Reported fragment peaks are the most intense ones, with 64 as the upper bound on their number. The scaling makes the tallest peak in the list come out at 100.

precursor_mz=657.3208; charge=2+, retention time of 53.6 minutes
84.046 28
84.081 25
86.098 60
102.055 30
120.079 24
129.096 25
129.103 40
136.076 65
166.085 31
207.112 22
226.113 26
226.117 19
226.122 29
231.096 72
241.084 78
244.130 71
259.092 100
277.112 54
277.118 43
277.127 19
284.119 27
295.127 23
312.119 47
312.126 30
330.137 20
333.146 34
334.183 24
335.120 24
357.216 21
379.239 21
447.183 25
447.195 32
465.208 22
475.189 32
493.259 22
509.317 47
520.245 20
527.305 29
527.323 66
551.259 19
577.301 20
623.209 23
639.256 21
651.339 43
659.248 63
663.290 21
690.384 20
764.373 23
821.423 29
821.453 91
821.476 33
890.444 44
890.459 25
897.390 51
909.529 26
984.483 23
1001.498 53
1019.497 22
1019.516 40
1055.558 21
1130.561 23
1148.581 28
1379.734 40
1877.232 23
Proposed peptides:
#1 EEAYGLDKIEF, 99%
Calculated mass: 1312.6187 Da; Explained intensity: 39%; Bond coverage: 5 of 10; Precursor neutral mass: 1312.627 Da
Identified fragments:
  166.09 y1
  295.13 y2
  651.34 y5
  821.45 y7
  1055.56 y9
  259.09 b2
  663.29 b6
  1019.50 b9
  277.12 y2-H2O
  241.08 b2-H2O
  312.12 b3-H2O
  475.19 b4-H2O
  1001.50 b9-H2O
  102.06 a1
  231.10 a2
  84.08 immonium K-NH3
  86.10 immonium L/I
  120.08 immonium F
  136.08 immonium Y

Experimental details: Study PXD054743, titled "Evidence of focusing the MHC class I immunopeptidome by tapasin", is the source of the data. The analysed material came from Homo sapiens. The sample: strain: LCL 721.220; material: B-lymphoblast cell line; genotype: HLA-B*44:05 with tapasin; extract: MHC class I immunoaffinity purified peptides, acid eluted; fraction: 4. Digestion: none; peptides measured without protease treatment. The instrument was TripleTOF 5600.